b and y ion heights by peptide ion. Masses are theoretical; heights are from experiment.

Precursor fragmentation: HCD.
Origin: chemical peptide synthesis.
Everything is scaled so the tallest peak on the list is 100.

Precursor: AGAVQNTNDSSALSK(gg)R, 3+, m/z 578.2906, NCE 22
129.066 6 b2
175.119 4 y1
200.103 23 b3
299.171 28 b4
309.190 10 y4(2+)
344.709 6 y5(2+)
388.225 9 y6(2+)
417.257 8 y2
427.230 11 b5
431.741 5 y7(2+)
489.254 5 y8(2+)
504.289 51 y3
546.276 7 y9(2+)
596.799 11 y10(2+)
617.373 42 y4
653.821 53 y11(2+)
688.410 31 y5
717.850 100 y12(2+)
767.384 34 y13(2+)
775.442 17 y6
802.903 8 y14(2+)
862.474 7 y7
871.390 9 b9
958.422 5 b10
1045.454 6 b11
1116.492 15 b12

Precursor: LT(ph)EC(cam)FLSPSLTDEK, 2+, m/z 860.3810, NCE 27
147.113 5 y1
276.155 7 y2
295.105 3 b2
391.182 8 y3
424.148 2 b3
492.230 11 y4
584.179 4 b4
648.811 2 y11(2+)
692.346 4 y6
731.247 3 b5
789.399 86 y7
876.431 100 y8
989.515 47 y9
1136.583 29 y10
1296.614 18 y11
1425.657 5 y12

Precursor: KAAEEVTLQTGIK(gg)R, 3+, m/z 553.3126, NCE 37
175.119 21 y1
200.139 3 b2
265.674 4 y3(2+)
271.176 3 b3
294.185 2 y4(2+)
344.709 3 y5(2+)
365.193 9 b7(2+)
400.219 20 b4
417.257 18 y2
529.262 29 b5
530.341 15 y3
587.362 66 y4
628.330 32 b6
688.410 100 y5
729.378 40 b7
742.409 2 b13(2+)
816.469 42 y6
842.462 14 b8
929.553 9 y7
970.520 2 b9
1030.600 5 y8

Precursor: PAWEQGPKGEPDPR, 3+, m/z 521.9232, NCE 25
169.097 7 b2
175.119 2 y1
272.172 100 y2
355.176 2 b3
484.219 3 b4
540.759 10 b10(2+)
612.278 2 b5
646.799 62 b12(2+)
698.336 4 y12(2+)
733.855 3 y13(2+)
1080.511 2 b10

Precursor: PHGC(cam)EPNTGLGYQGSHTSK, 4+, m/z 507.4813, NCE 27
147.113 7 y1
234.145 6 y2
235.119 17 b2
291.110 15 b5(2+)
292.140 2 b3
308.656 3 y6(2+)
322.154 2 y9(3+)
335.193 7 y3
339.637 19 b6(2+)
359.849 3 y10(3+)
372.685 11 y7(2+)
396.658 15 b7(2+)
412.539 11 y12(3+)
447.182 19 b8(2+)
452.171 16 b4
454.217 13 y8(2+)
472.251 2 y4
475.693 10 b9(2+)
482.728 100 y9(2+)
482.904 19 y14(3+)
539.270 38 y10(2+)
559.283 9 y5
567.781 73 y11(2+)
581.214 64 b5
616.305 44 y6
618.304 48 y12(2+)
675.326 9 y13(2+)
723.852 14 y14(2+)
744.363 19 y7
792.309 21 b7
893.357 2 b8
907.427 2 y8
950.378 9 b9
964.448 19 y9
965.429 5 y18(2+)

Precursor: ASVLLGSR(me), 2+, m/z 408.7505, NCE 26
159.076 12 b2
189.135 5 y1
258.145 21 b3
276.167 4 y2
280.182 3 y5(2+)
329.716 3 y6(2+)
333.188 74 y3
371.229 13 b4
446.272 100 y4
484.313 1 b5
559.356 95 y5
658.425 22 y6
745.457 5 y7

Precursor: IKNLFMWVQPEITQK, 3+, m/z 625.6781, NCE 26
147.113 3 y1
242.186 3 b2
275.171 3 y2
358.203 27 y6(2+)
376.219 7 y3
467.254 5 b7(2+)
469.313 1 b4
489.303 5 y4
516.789 4 b8(2+)
564.806 1 y9(2+)
580.818 3 b9(2+)
616.382 4 b5
618.346 1 y5
715.398 100 y6
747.422 13 b6
843.457 17 y7
933.502 22 b7
942.525 8 y8
1032.570 16 b8
1160.629 5 b9

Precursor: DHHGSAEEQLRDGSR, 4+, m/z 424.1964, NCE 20
195.580 6 b3(2+)
224.090 8 b4(2+)
253.093 4 b2
267.606 33 b5(2+)
295.654 7 y5(2+)
303.125 25 b6(2+)
319.172 6 y3
320.833 1 y8(3+)
352.196 14 y6(2+)
363.848 4 y9(3+)
367.646 30 b7(2+)
387.527 10 y10(3+)
390.152 10 b3
416.225 41 y7(2+)
416.537 5 y11(3+)
432.168 11 b8(2+)
434.199 4 y4
435.544 6 y12(3+)
447.173 6 b4
459.204 1 b12(3+)
480.746 100 y8(2+)
496.197 3 b9(2+)
526.917 5 y14(3+)
534.206 12 b5
545.268 86 y9(2+)
580.786 53 y10(2+)
605.243 8 b6
624.302 11 y11(2+)
652.813 4 y12(2+)
734.285 3 b7

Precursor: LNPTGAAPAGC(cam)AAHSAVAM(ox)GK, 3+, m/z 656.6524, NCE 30
147.113 3 y1
204.134 5 y2
228.134 27 b2
325.187 1 b3
351.170 4 y3
408.705 4 y8(2+)
422.207 8 y4
521.275 3 y5
588.268 8 y12(2+)
592.312 4 y6
623.787 5 y13(2+)
625.330 7 b7
645.306 1 b14(2+)
672.313 100 y14(2+)
679.344 10 y7
707.832 31 y15(2+)
743.350 7 y16(2+)
771.861 49 y17(2+)
816.403 8 y8
822.385 26 y18(2+)
870.911 34 y19(2+)
887.440 5 y9
958.477 3 y10
1118.508 2 y11
1175.530 3 y12
1343.620 10 y14

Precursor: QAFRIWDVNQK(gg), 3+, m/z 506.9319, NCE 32
195.111 6 y2(2+)
200.103 7 b2
261.156 100 y1
389.214 21 y2
503.257 23 y3
565.791 22 b9(2+)
602.326 33 y4
616.357 71 b5
629.820 47 b10(2+)
802.436 10 b6
917.463 29 b7
1016.516 13 y7
1130.574 14 b9

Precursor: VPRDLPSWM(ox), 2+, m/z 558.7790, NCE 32
166.053 100 y1
339.700 2 b6(2+)
352.133 30 y2
353.230 2 b3
383.216 1 b7(2+)
439.165 4 y3
468.257 22 b4
476.256 3 b8(2+)
509.245 3 y8(2+)
536.217 24 y4
581.341 45 b5
678.393 7 b6
765.425 68 b7
920.429 2 y7
951.505 48 b8
1017.482 10 y8

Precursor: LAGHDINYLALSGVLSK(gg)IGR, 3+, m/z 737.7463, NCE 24
175.119 10 y1
232.140 30 y2
345.224 29 y3
394.243 7 y6(2+)
472.288 16 y8(2+)
499.259 34 b9(2+)
515.804 23 y9(2+)
534.777 75 b10(2+)
572.346 14 y10(2+)
587.362 24 y4
591.319 40 b11(2+)
607.864 9 y11(2+)
634.835 25 b12(2+)
663.346 19 b13(2+)
674.394 100 y5
712.880 57 b14(2+)
769.422 13 b15(2+)
787.478 97 y6
802.960 12 y14(2+)
884.426 31 b8
886.547 21 y7
934.007 14 b17(2+)
943.568 84 y8
985.545 12 y17(2+)
990.549 11 b18(2+)
997.510 22 b9
1030.600 95 y9
1068.547 85 b10
1143.684 28 y10
1181.631 25 b11
1214.722 17 y11
1424.753 11 b14